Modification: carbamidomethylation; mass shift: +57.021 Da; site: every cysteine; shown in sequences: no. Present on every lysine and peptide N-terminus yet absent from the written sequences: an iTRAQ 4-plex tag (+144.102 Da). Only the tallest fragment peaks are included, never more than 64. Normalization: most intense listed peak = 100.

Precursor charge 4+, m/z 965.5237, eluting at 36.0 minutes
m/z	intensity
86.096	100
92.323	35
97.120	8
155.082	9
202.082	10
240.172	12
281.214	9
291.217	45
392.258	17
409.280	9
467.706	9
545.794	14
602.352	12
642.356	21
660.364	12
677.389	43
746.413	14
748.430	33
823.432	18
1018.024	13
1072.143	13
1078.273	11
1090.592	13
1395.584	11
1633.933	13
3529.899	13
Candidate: TELATYPGIIVSNICPGPVQSNIVENSLAGEVTK (60%)
Precursor neutral mass: 3858.066 Da
Annotated peaks:
- immonium L/I, 86.096
- y1, 291.217
- y5, 677.389
- y6, 748.430
- b5-18, 642.356
- b6, 823.432
- y2, 392.258
- b9, 1090.592
- b5, 660.364
- y4-18, 602.352
- internal SN, 202.082
- internal PG, 155.082

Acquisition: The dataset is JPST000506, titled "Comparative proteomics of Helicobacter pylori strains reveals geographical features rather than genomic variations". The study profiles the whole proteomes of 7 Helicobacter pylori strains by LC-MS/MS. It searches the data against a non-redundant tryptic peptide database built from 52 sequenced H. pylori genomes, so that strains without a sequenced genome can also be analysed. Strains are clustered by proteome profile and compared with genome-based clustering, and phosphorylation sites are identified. Sample details: organism: Helicobacter pylori. The proteins were cleaved with trypsin.